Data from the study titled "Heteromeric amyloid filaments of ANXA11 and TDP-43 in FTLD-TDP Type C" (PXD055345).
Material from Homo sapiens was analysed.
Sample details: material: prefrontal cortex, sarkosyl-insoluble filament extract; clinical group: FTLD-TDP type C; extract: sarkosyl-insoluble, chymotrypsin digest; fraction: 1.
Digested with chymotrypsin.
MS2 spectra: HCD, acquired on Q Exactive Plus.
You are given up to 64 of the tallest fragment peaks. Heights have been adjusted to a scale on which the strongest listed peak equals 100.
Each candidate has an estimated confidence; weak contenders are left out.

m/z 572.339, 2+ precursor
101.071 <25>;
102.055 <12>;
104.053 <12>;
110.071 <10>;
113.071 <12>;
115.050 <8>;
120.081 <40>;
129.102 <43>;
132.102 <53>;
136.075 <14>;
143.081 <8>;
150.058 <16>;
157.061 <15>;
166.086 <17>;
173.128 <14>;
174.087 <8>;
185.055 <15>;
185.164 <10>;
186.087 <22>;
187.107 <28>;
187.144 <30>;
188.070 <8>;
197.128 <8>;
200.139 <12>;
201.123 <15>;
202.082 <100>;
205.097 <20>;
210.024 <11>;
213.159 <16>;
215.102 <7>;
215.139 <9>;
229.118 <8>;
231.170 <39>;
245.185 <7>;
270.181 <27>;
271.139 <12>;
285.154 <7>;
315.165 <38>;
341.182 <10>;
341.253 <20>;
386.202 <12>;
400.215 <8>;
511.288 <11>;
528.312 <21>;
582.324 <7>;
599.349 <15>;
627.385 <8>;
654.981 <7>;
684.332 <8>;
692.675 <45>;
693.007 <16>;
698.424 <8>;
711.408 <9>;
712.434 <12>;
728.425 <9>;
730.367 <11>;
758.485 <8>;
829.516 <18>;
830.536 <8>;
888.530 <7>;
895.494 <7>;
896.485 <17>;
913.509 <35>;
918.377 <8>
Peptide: SNLAKTIGQVL
Reliability: 99%
Alternative assignments: nothing close
Calculated mass: 1142.6659 Da
Share of listed intensity explained: 38%
Cleavages seen: 6 of 10
Stretches of unproven order: S1-N2, K5-I7, G8-Q9
Assignments:
202.082  b_2
132.102  y_1
231.170  y_2
315.165  b_3
913.509  b_9
101.071  immonium Q
829.516  y_8
896.485  b_9-NH3
213.159  y_2-H2O
185.055  b_2-NH3
386.202  b_4
728.425  b_7
711.408  b_7-NH3
400.215  internal TIGQ
174.087  a_2
895.494  b_9-H2O
285.154  internal GQV